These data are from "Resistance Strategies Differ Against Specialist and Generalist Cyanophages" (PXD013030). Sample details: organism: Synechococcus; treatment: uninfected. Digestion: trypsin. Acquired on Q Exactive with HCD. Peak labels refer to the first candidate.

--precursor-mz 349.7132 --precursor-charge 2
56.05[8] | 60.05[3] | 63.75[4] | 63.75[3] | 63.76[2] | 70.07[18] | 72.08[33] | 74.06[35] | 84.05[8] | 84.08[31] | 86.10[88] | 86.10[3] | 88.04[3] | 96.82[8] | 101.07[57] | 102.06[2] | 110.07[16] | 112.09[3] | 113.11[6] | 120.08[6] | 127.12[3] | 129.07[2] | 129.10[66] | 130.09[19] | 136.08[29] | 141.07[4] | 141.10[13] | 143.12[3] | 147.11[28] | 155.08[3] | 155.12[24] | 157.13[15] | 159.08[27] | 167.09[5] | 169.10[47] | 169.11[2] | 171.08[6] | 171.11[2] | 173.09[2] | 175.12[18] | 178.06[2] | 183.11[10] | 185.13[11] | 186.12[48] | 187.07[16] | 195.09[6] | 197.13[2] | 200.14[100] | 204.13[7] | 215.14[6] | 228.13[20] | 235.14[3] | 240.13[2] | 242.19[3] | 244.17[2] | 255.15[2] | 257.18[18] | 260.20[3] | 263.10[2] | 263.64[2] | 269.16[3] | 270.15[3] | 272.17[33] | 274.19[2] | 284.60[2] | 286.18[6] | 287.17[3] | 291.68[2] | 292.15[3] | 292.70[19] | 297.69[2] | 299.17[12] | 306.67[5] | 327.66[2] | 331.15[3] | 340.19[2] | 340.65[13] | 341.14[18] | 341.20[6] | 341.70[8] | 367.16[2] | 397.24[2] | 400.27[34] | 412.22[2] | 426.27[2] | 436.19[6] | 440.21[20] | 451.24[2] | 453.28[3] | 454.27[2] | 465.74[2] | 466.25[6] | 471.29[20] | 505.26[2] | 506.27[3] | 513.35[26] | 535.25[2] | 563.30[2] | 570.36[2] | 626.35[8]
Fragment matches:
y1 +K: 147.11
y2 +G: 204.13
y5 +GIP: 471.29
y6 +V: 570.36
b2 +QV: 228.13
y1-H2O: 129.10
y1-NH3: 130.09
y2-H2O: 186.12
y4-NH3: 397.24
y5-NH3: 454.27
a1: 101.07
a2: 200.14
imm(P): 70.07
imm(V): 72.08
imm(Q-NH3): 84.05
imm(K-NH3): 84.08
imm(L/I): 86.10
Ranked matches:
#1 QVGIPGK (confidence 0.85)
#2 another sequence or form (confidence 0.15)
Mods: none; Elemental formula: C31H55N9O9; Matched intensity: 45%; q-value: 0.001; Precursor neutral mass: 697.412 Da